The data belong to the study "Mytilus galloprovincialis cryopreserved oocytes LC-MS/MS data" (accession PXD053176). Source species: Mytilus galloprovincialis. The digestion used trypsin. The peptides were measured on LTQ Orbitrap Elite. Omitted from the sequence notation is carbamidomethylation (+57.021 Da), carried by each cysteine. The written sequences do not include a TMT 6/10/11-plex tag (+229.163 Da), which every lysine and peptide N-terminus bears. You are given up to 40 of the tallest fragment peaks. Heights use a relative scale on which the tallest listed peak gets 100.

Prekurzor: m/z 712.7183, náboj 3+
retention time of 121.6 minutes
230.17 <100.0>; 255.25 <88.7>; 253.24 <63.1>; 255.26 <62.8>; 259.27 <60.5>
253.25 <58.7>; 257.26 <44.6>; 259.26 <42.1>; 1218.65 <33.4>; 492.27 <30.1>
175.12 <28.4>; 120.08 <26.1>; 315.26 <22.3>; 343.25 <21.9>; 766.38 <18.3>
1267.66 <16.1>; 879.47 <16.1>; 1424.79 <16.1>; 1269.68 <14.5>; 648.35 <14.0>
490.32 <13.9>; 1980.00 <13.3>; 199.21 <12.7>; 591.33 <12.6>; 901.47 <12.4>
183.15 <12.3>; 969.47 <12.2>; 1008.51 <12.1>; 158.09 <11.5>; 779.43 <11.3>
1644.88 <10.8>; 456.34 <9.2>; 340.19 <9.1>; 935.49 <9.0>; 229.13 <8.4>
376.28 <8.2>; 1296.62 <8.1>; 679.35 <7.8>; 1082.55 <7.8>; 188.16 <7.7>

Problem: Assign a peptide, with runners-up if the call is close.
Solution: FDVGNRPIEISTGQFAR
Confidence in the match: 0.99
Not ruled out: none close

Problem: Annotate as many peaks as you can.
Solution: 175.12 y(1), 679.35 y(6), 766.38 y(7), 879.47 y(8), 1008.51 y(9), 1218.65 y(11), 1644.88 y(15), 492.27 b(2), 591.33 b(3), 648.35 b(4), 158.09 y(1)-NH3, 229.13 y(2)-NH3, 901.47 b(6)-NH3, 340.19 int PIE, 120.08 immonium F, 230.17 cleaved tag

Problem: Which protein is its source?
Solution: polyribonucleotide nucleotidyltransferase (MGAL_10B011265, A0A8B6GQH5), residues 48 to 64.